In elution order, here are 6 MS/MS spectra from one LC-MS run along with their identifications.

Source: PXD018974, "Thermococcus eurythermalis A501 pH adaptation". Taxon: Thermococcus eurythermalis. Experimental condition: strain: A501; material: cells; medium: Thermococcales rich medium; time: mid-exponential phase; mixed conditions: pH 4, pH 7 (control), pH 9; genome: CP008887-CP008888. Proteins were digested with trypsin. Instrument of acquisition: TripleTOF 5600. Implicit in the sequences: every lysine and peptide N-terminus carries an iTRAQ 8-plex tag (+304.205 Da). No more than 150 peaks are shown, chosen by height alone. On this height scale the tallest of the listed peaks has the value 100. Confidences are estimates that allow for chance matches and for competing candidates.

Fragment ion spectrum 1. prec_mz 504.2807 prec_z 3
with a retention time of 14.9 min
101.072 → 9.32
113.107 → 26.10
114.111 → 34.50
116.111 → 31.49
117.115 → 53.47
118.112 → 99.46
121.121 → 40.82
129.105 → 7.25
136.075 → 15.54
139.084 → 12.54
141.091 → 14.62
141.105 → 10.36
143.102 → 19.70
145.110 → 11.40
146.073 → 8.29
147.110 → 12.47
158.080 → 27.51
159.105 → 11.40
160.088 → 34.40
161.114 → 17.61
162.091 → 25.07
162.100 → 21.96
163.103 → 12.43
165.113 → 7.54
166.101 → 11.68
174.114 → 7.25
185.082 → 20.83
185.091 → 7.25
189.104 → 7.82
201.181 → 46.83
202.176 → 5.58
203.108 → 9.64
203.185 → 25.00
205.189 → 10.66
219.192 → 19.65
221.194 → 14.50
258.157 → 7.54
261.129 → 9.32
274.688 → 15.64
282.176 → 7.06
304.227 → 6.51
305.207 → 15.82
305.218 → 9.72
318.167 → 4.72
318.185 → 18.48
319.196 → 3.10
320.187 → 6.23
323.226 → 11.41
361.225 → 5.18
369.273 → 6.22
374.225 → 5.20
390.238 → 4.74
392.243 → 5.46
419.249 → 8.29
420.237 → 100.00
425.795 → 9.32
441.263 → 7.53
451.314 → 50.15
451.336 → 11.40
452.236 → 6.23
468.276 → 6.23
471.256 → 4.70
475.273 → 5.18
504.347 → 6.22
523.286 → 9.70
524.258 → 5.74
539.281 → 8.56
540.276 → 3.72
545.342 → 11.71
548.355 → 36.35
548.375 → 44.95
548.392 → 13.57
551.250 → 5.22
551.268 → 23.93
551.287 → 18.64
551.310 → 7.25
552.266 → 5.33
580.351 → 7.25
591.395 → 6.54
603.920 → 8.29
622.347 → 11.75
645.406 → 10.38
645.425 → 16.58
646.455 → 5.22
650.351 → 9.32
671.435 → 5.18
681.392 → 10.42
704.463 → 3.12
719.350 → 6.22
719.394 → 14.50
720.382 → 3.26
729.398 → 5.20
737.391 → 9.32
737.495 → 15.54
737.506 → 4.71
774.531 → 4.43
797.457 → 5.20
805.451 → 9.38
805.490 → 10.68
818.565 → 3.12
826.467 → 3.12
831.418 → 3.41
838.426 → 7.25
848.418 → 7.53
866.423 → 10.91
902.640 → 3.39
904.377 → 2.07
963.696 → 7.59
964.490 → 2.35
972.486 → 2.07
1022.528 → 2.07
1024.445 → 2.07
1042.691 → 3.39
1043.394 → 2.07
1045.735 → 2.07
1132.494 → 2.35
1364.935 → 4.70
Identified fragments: 451.314 -> y1 +K | 548.375 -> y2 +P | 274.688 -> y2++ | 645.425 -> y3 +P | 323.226 -> y3++ | 420.237 -> b1 +D | 551.287 -> b2 +M | 650.351 -> b3 +V | 737.391 -> b4 +S | 866.423 -> b5 +E | 719.350 -> b4-H2O | 848.418 -> b5-H2O | 392.243 -> a1 | 523.286 -> a2 | 622.347 -> a3 | 838.426 -> a5 | 305.218 -> tag ion | 113.107 -> reporter ion | 114.111 -> reporter ion | 116.111 -> reporter ion | 117.115 -> reporter ion | 118.112 -> reporter ion | 121.121 -> reporter ion
Assignment: DMVSEPPK [0.99]

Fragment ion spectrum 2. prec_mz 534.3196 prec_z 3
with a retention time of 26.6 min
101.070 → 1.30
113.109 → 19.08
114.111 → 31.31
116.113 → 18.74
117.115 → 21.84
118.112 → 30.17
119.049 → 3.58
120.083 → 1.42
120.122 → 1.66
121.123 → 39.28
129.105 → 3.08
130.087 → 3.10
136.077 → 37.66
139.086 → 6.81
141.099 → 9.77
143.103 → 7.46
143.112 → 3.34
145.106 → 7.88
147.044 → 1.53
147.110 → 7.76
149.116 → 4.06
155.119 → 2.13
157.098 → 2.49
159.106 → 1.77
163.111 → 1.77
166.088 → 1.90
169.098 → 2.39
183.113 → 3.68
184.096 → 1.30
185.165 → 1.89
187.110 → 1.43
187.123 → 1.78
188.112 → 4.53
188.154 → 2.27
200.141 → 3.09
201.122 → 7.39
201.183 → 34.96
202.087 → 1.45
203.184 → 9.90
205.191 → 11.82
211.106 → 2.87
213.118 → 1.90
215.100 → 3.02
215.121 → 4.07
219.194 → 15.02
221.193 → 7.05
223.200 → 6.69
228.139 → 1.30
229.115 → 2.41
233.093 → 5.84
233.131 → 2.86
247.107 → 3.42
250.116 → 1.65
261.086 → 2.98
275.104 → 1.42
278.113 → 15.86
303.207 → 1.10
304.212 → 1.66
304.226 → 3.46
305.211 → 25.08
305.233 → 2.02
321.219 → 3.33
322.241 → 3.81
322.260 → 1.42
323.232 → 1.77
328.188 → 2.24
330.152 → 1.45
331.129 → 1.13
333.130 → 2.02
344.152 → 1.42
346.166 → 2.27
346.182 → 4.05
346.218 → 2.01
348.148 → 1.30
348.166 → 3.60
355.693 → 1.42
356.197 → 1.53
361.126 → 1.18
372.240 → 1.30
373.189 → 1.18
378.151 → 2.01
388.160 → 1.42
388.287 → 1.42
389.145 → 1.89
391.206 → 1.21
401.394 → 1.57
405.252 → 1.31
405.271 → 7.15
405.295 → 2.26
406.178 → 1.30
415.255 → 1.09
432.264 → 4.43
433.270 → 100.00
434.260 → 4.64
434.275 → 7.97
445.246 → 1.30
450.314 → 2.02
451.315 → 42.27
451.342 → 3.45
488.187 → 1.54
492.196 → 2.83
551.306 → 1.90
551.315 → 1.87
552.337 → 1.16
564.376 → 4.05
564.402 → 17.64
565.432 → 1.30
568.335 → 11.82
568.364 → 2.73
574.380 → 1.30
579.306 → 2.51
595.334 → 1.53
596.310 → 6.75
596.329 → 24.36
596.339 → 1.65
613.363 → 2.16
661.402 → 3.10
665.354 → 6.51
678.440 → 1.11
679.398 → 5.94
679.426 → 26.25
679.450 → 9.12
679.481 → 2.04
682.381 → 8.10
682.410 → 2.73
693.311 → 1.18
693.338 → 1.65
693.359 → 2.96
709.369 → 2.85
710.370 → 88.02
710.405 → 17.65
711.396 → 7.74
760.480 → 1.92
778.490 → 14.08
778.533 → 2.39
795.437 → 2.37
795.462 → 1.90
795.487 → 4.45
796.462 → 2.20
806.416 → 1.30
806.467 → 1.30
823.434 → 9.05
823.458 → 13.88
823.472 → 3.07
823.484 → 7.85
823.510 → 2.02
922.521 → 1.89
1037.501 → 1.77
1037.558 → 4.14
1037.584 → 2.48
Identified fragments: 451.315 -> y1 +K | 564.402 -> y2 +L | 679.426 -> y3 +D | 778.490 -> y4 +V | 433.270 -> b1 +Q | 596.329 -> b2 +Y | 710.370 -> b3 +N | 823.458 -> b4 +I | 922.521 -> b5 +V | 1037.558 -> b6 +D | 661.402 -> y3-H2O | 760.480 -> y4-H2O | 579.306 -> b2-NH3 | 693.359 -> b3-NH3 | 806.416 -> b4-NH3 | 405.271 -> a1 | 568.335 -> a2 | 682.381 -> a3 | 795.462 -> a4 | 187.110 -> VD-CO internal | 201.122 -> DL-CO internal | 215.100 -> VD internal | 229.115 -> DL internal | 250.116 -> YN-CO internal | 278.113 -> YN internal | 328.188 -> IVD internal | 101.070 -> imm(Q) | 136.077 -> imm(Y) | 305.211 -> tag ion | 113.109 -> reporter ion | 114.111 -> reporter ion | 116.113 -> reporter ion | 117.115 -> reporter ion | 118.112 -> reporter ion | 120.122 -> reporter ion | 121.123 -> reporter ion | 434.275 -> b1 isotope
Assignment: QYNIVDLK [0.99]

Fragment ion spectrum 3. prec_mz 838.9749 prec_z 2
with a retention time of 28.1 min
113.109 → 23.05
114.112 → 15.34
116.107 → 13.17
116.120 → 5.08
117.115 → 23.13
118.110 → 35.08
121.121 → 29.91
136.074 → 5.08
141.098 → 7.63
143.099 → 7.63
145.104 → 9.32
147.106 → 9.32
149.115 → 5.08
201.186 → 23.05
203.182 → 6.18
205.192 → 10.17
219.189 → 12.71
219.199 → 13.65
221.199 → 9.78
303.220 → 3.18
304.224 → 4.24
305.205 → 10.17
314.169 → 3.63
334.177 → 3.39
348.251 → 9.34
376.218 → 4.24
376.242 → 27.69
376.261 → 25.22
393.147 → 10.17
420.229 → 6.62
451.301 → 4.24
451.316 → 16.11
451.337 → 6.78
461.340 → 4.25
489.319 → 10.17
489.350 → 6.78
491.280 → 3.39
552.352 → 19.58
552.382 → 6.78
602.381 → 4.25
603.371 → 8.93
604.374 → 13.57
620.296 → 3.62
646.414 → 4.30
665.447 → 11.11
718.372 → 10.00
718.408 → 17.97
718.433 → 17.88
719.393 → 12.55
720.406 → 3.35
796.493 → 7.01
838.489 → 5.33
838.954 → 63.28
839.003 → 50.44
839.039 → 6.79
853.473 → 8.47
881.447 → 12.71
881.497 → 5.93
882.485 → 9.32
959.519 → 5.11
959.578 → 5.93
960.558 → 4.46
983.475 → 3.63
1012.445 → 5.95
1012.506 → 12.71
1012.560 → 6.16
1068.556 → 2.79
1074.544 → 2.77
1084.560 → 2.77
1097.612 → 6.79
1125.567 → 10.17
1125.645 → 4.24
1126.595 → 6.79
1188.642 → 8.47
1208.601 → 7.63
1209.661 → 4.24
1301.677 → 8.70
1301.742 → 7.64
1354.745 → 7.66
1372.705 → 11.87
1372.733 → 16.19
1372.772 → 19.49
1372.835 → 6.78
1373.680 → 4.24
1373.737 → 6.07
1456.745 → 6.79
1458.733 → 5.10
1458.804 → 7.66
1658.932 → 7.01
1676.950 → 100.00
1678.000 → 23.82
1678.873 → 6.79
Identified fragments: 451.316 -> y1 +K | 552.352 -> y2 +T | 665.447 -> y3 +I | 796.493 -> y4 +M | 959.578 -> y5 +Y | 1074.544 -> y6 +D | 1188.642 -> y7 +N | 1301.677 -> y8 +L | 376.242 -> b1 +A | 489.319 -> b2 +L | 603.371 -> b3 +N | 718.408 -> b4 +D | 881.447 -> b5 +Y | 1012.506 -> b6 +M | 1125.567 -> b7 +I | 1208.601 -> b8-H2O | 348.251 -> a1 | 461.340 -> a2 | 853.473 -> a5 | 1676.950 -> precursor | 136.074 -> imm(Y) | 305.205 -> tag ion | 113.109 -> reporter ion | 114.112 -> reporter ion | 116.107 -> reporter ion | 116.120 -> reporter ion | 117.115 -> reporter ion | 118.110 -> reporter ion | 121.121 -> reporter ion
Assignment: ALNDYMITK [0.99]

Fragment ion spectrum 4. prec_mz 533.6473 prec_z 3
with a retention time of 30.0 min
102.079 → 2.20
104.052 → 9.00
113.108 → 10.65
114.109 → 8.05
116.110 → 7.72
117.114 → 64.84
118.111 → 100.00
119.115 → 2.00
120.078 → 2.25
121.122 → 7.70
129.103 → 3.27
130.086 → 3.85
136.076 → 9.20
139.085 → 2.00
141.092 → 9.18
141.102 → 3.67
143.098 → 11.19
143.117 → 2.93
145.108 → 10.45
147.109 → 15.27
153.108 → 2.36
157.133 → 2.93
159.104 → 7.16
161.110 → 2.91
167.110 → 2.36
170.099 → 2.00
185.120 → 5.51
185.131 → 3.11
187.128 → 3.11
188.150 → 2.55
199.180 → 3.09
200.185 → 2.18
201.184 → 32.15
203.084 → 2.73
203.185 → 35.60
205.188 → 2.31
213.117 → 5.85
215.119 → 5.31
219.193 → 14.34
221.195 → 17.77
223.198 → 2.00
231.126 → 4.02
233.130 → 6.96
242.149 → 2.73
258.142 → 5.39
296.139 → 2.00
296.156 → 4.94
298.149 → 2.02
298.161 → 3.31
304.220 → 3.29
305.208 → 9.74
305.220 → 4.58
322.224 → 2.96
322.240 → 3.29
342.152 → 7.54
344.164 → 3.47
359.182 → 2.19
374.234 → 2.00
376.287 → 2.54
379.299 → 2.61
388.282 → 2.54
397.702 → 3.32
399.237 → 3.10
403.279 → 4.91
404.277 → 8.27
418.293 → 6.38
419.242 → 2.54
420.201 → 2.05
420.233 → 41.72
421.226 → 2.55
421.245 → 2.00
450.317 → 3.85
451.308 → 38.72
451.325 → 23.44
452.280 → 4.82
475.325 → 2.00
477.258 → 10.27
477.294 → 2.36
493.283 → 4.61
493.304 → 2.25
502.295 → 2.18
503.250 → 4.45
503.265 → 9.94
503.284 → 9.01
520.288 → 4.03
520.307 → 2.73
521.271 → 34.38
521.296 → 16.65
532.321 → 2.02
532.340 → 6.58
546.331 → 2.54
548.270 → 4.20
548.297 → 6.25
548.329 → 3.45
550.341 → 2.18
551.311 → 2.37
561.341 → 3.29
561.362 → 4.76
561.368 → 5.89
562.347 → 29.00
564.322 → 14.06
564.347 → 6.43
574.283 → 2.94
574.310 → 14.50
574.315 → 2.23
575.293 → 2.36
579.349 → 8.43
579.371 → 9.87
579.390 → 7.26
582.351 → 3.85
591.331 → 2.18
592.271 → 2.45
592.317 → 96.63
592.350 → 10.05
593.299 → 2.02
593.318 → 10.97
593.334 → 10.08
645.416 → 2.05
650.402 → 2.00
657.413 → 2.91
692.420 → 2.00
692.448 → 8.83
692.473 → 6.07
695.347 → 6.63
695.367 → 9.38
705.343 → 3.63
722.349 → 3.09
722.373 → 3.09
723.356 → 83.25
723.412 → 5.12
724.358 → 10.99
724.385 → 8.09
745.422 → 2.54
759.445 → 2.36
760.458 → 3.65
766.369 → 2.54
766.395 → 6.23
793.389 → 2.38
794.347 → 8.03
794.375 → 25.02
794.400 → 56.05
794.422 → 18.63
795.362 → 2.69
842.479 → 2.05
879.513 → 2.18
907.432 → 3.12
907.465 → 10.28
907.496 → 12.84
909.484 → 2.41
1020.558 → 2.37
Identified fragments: 451.325 -> y1 +K | 579.371 -> y2 +Q | 692.473 -> y3 +L | 403.279 -> y4++ +L | 420.233 -> b1 +D | 521.296 -> b2 +T | 592.317 -> b3 +A | 723.356 -> b4 +M | 794.400 -> b5 +A | 907.496 -> b6 +L | 1020.558 -> b7 +L | 561.368 -> y2-H2O | 562.347 -> y2-NH3 | 503.284 -> b2-H2O | 574.310 -> b3-H2O | 705.343 -> b4-H2O | 493.283 -> a2 | 564.322 -> a3 | 695.367 -> a4 | 157.133 -> AL-CO internal | 185.131 -> AL internal | 203.084 -> AM internal | 242.149 -> LQ internal | 104.052 -> imm(M) | 305.208 -> tag ion | 113.108 -> reporter ion | 114.109 -> reporter ion | 116.110 -> reporter ion | 117.114 -> reporter ion | 118.111 -> reporter ion | 119.115 -> reporter ion | 121.122 -> reporter ion | 593.318 -> b3 isotope | 724.358 -> b4 isotope
Assignment: DTAMALLQK [0.99]

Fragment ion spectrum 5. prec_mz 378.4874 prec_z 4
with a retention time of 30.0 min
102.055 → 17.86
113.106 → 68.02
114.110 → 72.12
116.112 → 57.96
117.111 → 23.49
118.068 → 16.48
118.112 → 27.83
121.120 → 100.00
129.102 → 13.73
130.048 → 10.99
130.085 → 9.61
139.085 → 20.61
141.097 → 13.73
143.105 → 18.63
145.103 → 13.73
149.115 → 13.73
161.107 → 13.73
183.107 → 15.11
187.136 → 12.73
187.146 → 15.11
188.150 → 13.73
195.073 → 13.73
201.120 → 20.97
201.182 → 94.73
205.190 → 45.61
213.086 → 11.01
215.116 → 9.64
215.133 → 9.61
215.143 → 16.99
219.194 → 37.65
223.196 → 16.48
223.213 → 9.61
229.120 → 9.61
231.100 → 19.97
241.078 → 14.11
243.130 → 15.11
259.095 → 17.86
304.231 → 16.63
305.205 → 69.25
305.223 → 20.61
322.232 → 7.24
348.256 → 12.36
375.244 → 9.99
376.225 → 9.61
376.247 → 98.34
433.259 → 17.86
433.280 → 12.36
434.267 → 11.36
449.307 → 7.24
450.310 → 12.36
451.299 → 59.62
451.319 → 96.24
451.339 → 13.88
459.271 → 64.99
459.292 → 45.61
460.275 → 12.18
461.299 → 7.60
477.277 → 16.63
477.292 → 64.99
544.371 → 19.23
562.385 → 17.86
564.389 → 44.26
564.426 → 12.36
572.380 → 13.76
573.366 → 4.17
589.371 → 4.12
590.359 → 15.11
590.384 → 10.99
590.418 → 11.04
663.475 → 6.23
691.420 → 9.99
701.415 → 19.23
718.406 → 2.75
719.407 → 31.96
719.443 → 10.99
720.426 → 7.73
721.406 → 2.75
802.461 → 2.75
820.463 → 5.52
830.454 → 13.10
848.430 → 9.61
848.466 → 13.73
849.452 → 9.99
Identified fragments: 451.319 -> y1 +K | 564.389 -> y2 +L | 663.475 -> y3 +V | 461.299 -> y5++ +EE | 376.247 -> b1 +A | 477.292 -> b2 +T | 590.384 -> b3 +L | 719.407 -> b4 +E | 848.466 -> b5 +E | 459.292 -> b2-H2O | 572.380 -> b3-H2O | 701.415 -> b4-H2O | 830.454 -> b5-H2O | 348.256 -> a1 | 449.307 -> a2 | 562.385 -> a3 | 691.420 -> a4 | 820.463 -> a5 | 102.055 -> imm(E) | 113.106 -> reporter ion | 114.110 -> reporter ion | 116.112 -> reporter ion | 117.111 -> reporter ion | 118.112 -> reporter ion | 121.120 -> reporter ion
Assignment: ATLEEVLK [0.99]

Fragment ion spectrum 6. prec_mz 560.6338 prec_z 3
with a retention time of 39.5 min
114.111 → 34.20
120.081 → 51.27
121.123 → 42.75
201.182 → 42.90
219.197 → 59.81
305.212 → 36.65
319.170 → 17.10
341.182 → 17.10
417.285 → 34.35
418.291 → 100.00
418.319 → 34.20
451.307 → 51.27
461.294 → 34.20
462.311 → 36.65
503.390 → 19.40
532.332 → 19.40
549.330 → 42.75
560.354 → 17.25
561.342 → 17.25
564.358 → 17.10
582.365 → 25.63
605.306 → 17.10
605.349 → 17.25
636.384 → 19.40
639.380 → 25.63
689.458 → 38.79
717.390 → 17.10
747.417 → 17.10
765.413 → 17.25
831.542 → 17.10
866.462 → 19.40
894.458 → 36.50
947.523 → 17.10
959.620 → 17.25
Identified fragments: 451.307 -> y1 +K | 582.365 -> y2 +M | 639.380 -> y3 +G | 418.291 -> b1 +I | 549.330 -> b2 +M | 636.384 -> b3 +S | 765.413 -> b4 +E | 894.458 -> b5 +E | 747.417 -> b4-H2O | 866.462 -> a5 | 305.212 -> tag ion | 114.111 -> reporter ion
Assignment: IMSEEFGMK [0.99]